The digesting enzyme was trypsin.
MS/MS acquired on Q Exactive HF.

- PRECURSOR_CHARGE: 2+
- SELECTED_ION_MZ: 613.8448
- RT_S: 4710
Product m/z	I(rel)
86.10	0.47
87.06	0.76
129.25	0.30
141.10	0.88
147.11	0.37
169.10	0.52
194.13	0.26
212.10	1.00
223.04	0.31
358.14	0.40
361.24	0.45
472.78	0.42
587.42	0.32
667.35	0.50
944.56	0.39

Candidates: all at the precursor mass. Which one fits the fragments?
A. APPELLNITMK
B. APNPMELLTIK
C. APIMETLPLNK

(B)

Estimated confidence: high
Fragment matches: 147.11 y1 | 361.24 y3 | 587.42 y5 | 944.56 y8 | 472.78 y8 2+ | 169.10 b2 | 141.10 a2 | 212.10 PN internal | 358.14 PME internal | 86.10 L/I immonium | 87.06 N immonium